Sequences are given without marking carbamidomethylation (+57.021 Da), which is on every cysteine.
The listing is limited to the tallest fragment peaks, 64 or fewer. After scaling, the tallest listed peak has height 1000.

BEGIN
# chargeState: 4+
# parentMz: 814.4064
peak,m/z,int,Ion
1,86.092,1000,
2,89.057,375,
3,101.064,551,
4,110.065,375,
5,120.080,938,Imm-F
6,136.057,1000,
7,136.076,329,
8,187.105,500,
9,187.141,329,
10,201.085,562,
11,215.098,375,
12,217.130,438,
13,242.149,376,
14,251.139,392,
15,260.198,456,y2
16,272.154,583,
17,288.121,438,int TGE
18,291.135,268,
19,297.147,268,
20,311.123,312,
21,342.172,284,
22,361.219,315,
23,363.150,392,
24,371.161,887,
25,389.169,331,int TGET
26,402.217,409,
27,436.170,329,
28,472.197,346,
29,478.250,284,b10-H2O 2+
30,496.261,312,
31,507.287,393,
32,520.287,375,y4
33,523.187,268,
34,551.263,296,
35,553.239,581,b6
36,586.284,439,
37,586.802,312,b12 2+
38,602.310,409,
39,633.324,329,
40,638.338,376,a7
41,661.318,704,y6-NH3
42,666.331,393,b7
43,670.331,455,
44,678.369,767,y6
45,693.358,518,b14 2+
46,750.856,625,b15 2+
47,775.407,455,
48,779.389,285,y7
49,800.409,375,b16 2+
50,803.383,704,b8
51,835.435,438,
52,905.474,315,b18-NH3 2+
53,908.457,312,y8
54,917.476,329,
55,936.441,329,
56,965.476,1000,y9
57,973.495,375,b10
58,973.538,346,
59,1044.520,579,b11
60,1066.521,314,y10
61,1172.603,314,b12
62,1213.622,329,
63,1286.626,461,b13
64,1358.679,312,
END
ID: AAEGSHIHLGAQNVDVNLSGAFTGETSAEMLK [very high, 99%]
Formula: C138H220N40O49S
Precursor error: +8.9 ppm
Share of listed intensity explained: 42%
Bonds covered: 17 of 31
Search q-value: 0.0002
Neutral mass: 3253.596 Da
Order taken from the database: A1-H6, L9-G10, N17-F22, S27-A28, E29-M30, L31-K32

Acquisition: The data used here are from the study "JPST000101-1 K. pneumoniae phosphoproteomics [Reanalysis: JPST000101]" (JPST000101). The sample comes from Klebsiella pneumoniae. Phosphoproteomics of bacteria using a phosphopeptide enrichment protocol designed to identify over 1000 phosphopeptides from a single bacterial sample, used to define serine/threonine phosphorylation motifs. Conditions of this sample: extract: phosphopeptide enrichment. Digestion of the proteins employed trypsin. Spectra from TripleTOF 5600.